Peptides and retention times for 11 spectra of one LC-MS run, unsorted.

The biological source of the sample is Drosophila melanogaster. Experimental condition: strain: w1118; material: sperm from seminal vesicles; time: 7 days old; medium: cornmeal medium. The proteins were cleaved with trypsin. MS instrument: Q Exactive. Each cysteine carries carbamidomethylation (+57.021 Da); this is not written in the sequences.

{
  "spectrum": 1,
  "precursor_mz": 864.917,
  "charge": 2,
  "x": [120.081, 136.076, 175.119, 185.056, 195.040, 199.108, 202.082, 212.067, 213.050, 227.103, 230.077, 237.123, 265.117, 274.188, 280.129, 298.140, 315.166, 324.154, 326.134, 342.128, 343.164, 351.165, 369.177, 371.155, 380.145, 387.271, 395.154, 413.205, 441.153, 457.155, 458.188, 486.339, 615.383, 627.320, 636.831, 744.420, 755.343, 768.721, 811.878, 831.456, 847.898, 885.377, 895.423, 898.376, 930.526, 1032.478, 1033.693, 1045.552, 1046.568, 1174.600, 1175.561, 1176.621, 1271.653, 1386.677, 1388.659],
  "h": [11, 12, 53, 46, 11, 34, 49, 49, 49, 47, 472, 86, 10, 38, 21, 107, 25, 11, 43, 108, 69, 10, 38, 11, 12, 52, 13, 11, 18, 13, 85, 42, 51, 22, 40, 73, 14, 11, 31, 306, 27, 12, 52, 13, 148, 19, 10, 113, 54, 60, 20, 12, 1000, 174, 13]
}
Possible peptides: {"DNLDPEDVSEEVIVR": "very strong"}
Peak assignments: 1271.653 y11; 230.077 b2; 831.456 y7; 1386.677 y12; 930.526 y8; 1045.552 y9; 342.128 internal DPE; 458.188 b4; 744.420 y6; 343.164 b3; 1174.600 y10; 175.119 y1; 387.271 y3; 615.383 y5; 213.050 b2-NH3; 212.067 b2-H2O; 202.082 a2; 227.103 internal PE; 326.134 b3-NH3; 486.339 y4; 274.188 y2; 199.108 internal PE-CO; 315.166 a3; 627.320 y11-H2O 2+; 457.155 internal DPED; 898.376 b8
Retention time: 71.9 min

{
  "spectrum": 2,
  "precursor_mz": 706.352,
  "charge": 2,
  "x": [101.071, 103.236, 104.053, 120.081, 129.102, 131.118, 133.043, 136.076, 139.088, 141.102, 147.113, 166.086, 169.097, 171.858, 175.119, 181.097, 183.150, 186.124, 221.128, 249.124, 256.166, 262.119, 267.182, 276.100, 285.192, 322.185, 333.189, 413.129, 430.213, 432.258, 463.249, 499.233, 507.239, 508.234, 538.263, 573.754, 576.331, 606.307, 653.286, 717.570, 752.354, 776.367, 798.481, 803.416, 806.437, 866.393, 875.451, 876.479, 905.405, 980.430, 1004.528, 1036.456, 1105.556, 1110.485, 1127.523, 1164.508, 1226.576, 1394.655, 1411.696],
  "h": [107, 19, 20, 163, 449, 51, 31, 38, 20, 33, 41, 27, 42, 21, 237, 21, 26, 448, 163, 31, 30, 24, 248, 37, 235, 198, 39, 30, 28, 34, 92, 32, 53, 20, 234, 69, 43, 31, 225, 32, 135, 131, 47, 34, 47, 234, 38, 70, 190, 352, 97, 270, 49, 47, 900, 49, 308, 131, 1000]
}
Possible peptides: {"GKVFNNVDSEFR": "very strong"}
Peak assignments: 1411.696 precursor; 1127.523 y9; 186.124 b2; 980.430 y8; 1226.576 y10; 267.182 b3-H2O; 175.119 y1; 285.192 b3; 538.263 y4; 866.393 y7; 653.286 y5; 322.185 y2; 120.081 imm. F; 752.354 y6; 1110.485 y9-NH3; 169.097 b2-NH3; 432.258 b4; 262.119 internal FN
Probable second peptide in the scan: TFQMEAECLQR (2+), giving 249.124 b2; 776.367 y6; 905.405 y7; 1036.456 y8; 1164.508 y9
Retention time: 55.3 min

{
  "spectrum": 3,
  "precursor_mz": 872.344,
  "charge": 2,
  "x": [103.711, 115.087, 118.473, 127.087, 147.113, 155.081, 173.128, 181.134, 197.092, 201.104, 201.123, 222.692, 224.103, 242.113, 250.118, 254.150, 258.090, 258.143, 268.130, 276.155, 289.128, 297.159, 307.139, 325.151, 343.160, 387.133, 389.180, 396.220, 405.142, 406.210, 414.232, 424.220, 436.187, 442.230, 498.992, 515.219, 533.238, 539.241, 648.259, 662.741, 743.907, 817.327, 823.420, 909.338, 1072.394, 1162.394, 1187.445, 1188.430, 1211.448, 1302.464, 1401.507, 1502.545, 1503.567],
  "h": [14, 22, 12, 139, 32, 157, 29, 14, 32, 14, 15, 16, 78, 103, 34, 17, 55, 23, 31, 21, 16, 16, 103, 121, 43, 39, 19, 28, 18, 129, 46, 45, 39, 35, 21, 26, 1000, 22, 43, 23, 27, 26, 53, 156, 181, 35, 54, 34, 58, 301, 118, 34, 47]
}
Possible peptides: {"GPSTVDDYCTDPCEK": "very strong"}
Peak assignments: 533.238 y4; 1302.464 y10; 1072.394 y8; 155.081 b2; 909.338 y7; 127.087 a2; 325.151 b4-H2O; 1401.507 y11; 242.113 b3; 224.103 b3-H2O; 1211.448 b11; 258.090 internal PC; 1187.445 y9; 414.232 a5; 424.220 b5-H2O; 648.259 y5; 343.160 b4; 436.187 y3; 387.133 internal PCE; 442.230 b5; 147.113 y1; 173.128 internal TV-CO; 515.219 y4-H2O; 817.327 b8-H2O; 258.143 y2-H2O; 539.241 b6-H2O; 276.155 y2; 201.123 internal TV
Retention time: 43.1 min

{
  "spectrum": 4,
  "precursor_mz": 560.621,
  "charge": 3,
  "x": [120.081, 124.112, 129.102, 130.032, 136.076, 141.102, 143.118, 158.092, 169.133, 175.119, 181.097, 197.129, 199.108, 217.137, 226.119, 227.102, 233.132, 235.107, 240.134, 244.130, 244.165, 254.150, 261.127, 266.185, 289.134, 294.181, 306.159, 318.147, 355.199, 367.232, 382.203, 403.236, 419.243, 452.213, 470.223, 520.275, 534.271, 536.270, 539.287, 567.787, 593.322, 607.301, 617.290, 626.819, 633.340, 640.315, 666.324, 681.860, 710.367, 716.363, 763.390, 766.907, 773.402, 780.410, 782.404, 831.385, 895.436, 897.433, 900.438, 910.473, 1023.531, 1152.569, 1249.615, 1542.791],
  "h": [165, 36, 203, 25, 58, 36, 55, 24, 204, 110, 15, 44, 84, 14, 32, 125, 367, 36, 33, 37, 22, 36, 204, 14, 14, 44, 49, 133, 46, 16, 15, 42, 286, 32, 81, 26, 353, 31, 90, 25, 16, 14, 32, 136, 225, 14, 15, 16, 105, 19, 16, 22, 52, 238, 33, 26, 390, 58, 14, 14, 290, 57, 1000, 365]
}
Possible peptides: {"M(ox)LGLPEKDFVDLMR": "very strong"}
Peak assignments: 1249.615 y10; 895.436 y7; 233.132 a2; 534.271 y4; 1023.531 y8; 419.243 y3; 780.410 y6; 633.340 y5; 261.127 b2; 120.081 imm. F; 318.147 b3; 227.102 internal PE; 175.119 y1; 710.367 y12 2+; 539.287 precursor-CH4SO 3+; 199.108 internal PE-CO; 470.223 internal PEKD; 1152.569 y9; 306.159 y2; 355.199 internal PEK; 197.129 b2-CH4SO; 244.130 internal KD; 254.150 b3-CH4SO; 617.290 internal PEKDF; 567.787 y9-H2O 2+; 158.092 y1-NH3; 766.907 y13 2+; 716.363 internal PEKDFV; 367.232 b4-CH4SO; 681.860 y11 2+; 763.390 y6-NH3; 289.134 y2-NH3; 900.438 b8
Retention time: 78.5 min

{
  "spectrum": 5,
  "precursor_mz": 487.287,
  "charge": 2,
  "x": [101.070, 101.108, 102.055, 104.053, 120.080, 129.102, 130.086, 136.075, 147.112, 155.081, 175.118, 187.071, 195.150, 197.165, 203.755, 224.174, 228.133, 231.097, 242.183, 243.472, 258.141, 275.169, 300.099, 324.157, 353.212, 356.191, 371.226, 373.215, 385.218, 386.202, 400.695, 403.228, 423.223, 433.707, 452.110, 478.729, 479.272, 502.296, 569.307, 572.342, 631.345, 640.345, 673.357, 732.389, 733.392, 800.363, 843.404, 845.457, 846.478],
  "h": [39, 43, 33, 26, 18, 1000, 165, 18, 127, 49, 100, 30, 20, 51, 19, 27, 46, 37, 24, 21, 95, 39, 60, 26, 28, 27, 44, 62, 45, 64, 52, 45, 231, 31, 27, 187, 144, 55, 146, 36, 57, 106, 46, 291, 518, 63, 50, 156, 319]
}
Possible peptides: {"KLTEVQQK": "very strong"}
Peak assignments: 129.102 y1-H2O; 732.389 y6; 130.086 y1-NH3; 845.457 y7; 147.112 y1; 258.141 y2-NH3; 386.202 y3-NH3; 631.345 y5; 502.296 y4; 228.133 b4-NH3 2+; 385.218 y3-H2O; 403.228 y3; 101.108 a1; 101.070 imm. Q; 275.169 y2; 102.055 imm. E; 356.191 internal VQQ; 224.174 b2-H2O; 242.183 b2
Retention time: 25.1 min

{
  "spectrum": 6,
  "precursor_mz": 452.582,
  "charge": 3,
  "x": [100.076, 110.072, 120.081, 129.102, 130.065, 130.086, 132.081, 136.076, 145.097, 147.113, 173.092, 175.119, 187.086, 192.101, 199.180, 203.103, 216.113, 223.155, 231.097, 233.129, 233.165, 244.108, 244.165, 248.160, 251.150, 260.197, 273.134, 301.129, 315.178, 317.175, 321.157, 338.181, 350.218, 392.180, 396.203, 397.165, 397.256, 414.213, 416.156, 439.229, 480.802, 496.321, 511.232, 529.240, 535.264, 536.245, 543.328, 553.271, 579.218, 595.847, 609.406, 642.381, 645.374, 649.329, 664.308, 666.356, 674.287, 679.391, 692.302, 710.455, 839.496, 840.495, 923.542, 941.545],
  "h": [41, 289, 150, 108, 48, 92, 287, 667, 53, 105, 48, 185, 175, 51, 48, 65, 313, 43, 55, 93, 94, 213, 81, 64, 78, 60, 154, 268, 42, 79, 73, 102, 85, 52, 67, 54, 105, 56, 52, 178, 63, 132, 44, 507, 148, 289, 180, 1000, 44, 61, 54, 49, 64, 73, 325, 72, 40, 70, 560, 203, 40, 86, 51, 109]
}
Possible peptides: {"GWATTETIVHLK": "very strong"}
Peak assignments: 216.113 a2; 110.072 imm. H; 244.108 b2; 710.455 y6; 496.321 y4; 129.102 y1-H2O; 147.113 y1; 397.256 y3; 130.086 y1-NH3; 260.197 y2; 609.406 y5; 839.496 y7
Probable second peptide in the scan: HYLDYINTYR (3+), giving 175.119 y1; 301.129 b2; 338.181 y2; 414.213 b3; 439.229 y3; 529.240 b4; 553.271 y4; 666.356 y5; 692.302 b5
Retention time: 60.4 min

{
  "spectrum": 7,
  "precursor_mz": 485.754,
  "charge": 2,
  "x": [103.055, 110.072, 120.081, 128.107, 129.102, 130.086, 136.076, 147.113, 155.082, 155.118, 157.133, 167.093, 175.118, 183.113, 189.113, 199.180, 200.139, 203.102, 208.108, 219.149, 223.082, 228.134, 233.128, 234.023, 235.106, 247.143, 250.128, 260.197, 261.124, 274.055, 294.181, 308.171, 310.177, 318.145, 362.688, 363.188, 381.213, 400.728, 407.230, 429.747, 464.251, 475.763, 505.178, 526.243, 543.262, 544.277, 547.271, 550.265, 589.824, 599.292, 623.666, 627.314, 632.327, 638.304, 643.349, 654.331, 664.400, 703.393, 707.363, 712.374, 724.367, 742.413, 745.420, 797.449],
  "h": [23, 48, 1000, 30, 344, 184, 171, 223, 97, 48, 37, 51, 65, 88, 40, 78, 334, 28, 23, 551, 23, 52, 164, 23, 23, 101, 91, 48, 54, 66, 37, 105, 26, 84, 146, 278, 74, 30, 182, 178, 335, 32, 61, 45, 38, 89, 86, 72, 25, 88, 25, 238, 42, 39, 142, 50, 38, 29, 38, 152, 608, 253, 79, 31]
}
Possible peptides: {"VFPYGPYK": "very strong"}
Peak assignments: 120.081 imm. F; 724.367 y6; 219.149 a2; 129.102 y1-H2O; 464.251 y4; 627.314 y5; 147.113 y1; 130.086 y1-NH3; 407.230 y3; 136.076 imm. Y; 233.128 internal PY-CO; 362.688 y6 2+; 247.143 b2; 155.082 internal GP; 318.145 internal PYG; 261.124 internal PY; 310.177 y2
Probable second peptide in the scan: NLVVYSFK (2+), giving 228.134 b2; 294.181 y2; 381.213 y3; 544.277 y4; 643.349 y5; 742.413 y6
Retention time: 60.8 min

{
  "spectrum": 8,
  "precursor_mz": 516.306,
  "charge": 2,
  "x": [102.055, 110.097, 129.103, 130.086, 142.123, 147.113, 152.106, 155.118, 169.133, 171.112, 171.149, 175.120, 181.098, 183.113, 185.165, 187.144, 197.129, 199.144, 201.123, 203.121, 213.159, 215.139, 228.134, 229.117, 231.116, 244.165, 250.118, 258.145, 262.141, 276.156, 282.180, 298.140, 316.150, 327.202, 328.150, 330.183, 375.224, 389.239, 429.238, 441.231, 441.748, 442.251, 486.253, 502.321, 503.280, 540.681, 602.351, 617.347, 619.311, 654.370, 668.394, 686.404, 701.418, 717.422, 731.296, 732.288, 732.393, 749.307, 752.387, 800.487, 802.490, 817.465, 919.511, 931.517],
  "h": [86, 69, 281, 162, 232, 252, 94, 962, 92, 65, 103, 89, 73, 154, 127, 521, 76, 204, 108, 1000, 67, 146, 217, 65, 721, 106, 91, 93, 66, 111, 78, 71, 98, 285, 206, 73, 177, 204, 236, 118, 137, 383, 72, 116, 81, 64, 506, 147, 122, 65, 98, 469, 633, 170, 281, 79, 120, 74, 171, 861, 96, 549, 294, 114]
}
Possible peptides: {"LTTVDLIEK": "strong"}
Peak assignments: 817.465 y7; 187.144 a2; 129.103 y1-H2O; 147.113 y1; 389.239 y3; 130.086 y1-NH3; 617.347 y5; 215.139 b2; 502.321 y4; 276.156 y2; 258.145 y2-H2O; 102.055 imm. E; 197.129 b2-H2O
Probable second peptide in the scan: VMVVVQIDK (2+), giving 231.116 b2; 262.141 y2; 330.183 b3; 375.224 y3; 503.280 y4; 602.351 y5; 701.418 y6; 800.487 y7
Retention time: 55.8 min

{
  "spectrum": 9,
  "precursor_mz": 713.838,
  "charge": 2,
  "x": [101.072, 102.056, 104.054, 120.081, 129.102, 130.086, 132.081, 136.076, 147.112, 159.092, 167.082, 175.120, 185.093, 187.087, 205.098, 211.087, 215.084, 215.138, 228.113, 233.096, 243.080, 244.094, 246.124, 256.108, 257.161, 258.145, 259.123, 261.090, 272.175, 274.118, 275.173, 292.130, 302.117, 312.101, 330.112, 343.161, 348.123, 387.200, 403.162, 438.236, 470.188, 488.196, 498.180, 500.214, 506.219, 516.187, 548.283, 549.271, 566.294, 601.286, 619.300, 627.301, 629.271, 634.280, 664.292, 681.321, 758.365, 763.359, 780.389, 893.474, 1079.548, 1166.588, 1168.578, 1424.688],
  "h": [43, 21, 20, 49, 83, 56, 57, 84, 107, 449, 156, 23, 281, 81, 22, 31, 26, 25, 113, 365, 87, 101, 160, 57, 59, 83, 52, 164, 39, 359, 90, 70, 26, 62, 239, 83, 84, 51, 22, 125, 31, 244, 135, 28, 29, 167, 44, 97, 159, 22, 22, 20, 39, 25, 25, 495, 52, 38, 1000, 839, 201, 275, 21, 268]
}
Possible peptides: {"EMSWIVDQYQK": "very strong"}
Peak assignments: 780.389 y6; 893.474 y7; 681.321 y5; 159.092 imm. W; 233.096 a2; 274.118 internal SW; 1166.588 y9; 330.112 b3-H2O; 1079.548 y8; 516.187 b4-H2O; 261.090 b2; 246.124 internal SW-CO; 566.294 y4; 438.236 y3; 147.112 y1; 244.094 internal DQ; 549.271 y4-NH3; 275.173 y2; 243.080 b2-H2O; 348.123 b3; 136.076 imm. Y; 129.102 y1-H2O; 258.145 y2-NH3; 343.161 internal VDQ; 292.130 internal QY; 257.161 y2-H2O; 256.108 internal SW-H2O; 130.086 y1-NH3; 387.200 internal SWI; 548.283 y4-H2O; 101.072 imm. Q; 629.271 b5-H2O; 763.359 y6-NH3; 664.292 y5-NH3; 102.056 a1; 104.054 imm. M
Retention time: 67.2 min

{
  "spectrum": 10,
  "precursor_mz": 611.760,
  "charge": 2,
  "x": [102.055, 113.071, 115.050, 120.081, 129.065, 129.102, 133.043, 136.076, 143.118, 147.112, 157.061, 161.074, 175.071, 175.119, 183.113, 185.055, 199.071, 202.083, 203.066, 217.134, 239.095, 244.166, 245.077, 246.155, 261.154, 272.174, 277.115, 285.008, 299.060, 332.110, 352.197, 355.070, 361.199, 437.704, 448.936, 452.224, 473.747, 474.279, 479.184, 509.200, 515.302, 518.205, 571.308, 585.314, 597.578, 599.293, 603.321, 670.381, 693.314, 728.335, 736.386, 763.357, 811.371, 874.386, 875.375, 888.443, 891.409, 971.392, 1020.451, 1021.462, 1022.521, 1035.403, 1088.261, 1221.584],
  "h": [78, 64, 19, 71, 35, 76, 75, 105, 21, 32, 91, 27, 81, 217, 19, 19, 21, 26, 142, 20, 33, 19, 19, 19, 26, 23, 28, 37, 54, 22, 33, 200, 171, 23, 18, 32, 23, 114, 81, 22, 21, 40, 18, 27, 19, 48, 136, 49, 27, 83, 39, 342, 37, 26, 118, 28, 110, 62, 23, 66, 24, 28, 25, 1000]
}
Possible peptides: {"SDEQCEIWR": "very strong"}
Peak assignments: 763.357 y5; 175.119 y1; 361.199 y2; 203.066 b2; 603.321 y4; 474.279 y3; 891.409 y6; 175.071 a2; 102.055 imm. E; 133.043 imm. C(cam); 585.314 y4-H2O; 874.386 y6-NH3; 437.704 y6-NH3 2+; 1020.451 y7; 332.110 b3; 185.055 b2-H2O
Retention time: 49.4 min

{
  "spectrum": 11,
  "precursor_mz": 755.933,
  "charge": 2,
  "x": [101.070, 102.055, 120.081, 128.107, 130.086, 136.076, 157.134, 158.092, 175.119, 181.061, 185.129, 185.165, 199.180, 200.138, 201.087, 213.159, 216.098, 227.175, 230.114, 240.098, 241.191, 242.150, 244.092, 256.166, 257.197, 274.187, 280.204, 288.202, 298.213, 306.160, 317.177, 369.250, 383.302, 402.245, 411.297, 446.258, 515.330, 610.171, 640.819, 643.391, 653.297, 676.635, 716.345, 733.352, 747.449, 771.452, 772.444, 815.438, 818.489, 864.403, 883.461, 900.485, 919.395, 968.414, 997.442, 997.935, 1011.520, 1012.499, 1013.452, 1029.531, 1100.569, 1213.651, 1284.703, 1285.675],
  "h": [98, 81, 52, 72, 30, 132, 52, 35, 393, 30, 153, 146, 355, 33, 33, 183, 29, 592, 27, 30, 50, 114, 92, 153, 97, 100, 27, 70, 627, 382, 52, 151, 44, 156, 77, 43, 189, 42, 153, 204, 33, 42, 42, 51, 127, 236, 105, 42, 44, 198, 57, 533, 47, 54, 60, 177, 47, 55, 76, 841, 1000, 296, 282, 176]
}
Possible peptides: {"LLALAEEQQLQVR": "very strong"}
Peak assignments: 1100.569 y9; 1029.531 y8; 298.213 b3; 227.175 b2; 900.485 y7; 175.119 y1; 199.180 a2; 1213.651 y10; 771.452 y6; 643.391 y5; 515.330 y4; 402.245 y3; 185.129 internal LA; 256.166 internal ALA; 369.250 internal LALA; 242.150 internal QL; 274.187 y2; 101.070 imm. Q; 102.055 imm. E; 411.297 b4; 883.461 y7-NH3; 1012.499 y8-NH3; 157.134 internal LA-CO; 1011.520 y8-H2O; 383.302 a4; 158.092 y1-NH3; 201.087 internal AE; 280.204 b3-H2O
Retention time: 66.0 min